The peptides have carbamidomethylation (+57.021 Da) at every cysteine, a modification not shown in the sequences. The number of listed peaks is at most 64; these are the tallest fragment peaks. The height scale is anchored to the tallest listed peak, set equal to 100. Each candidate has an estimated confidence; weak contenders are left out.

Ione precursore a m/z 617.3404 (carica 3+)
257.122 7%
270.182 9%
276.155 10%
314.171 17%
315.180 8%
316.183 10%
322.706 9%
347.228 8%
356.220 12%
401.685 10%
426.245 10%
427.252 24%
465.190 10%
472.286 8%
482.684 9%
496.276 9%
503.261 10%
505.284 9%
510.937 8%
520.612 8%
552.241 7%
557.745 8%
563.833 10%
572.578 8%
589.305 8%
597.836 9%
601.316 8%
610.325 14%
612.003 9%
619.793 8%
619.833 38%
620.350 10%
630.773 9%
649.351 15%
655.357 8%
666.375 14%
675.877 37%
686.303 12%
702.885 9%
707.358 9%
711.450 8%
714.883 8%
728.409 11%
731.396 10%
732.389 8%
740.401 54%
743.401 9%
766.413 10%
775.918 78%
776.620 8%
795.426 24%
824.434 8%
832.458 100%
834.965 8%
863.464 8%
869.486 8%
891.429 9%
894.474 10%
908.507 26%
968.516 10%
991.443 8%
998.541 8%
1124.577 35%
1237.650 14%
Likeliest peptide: SVIAEIIDTLEYKVEK
Confidence: 50%
Next best: SVLAEIIDTLEYKVEK, 50%
The sequence fits with Ile and with Leu.
Measured neutral mass: 1848.999 Da
Peak annotations, assuming the first: 276.155: y2 +EK; 666.375: y5 +YKV; 795.426: y6 +E; 908.507: y7 +L; 505.284: y8^2+ +T; 1124.577: y9 +D; 1237.650: y10 +I; 675.877: y11^2+ +I; 740.401: y12^2+ +E; 775.918: y13^2+ +A; 832.458: y14^2+ +I; 649.351: y5-NH3; 496.276: y8-H2O^2+; 610.325: y10-H2O^2+; 731.396: y12-H2O^2+; 314.171: int(IAE); 427.252: int(IAEI)

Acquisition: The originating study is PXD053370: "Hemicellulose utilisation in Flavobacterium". The specimen is from Flavobacterium sp. F52. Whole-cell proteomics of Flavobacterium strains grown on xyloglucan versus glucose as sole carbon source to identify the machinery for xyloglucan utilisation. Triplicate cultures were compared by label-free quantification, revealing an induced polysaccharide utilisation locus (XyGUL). The sample: material: whole cells; medium: minimal A medium with glucose. The proteins were cleaved with trypsin. The experiment used Orbitrap Fusion as its mass spectrometer.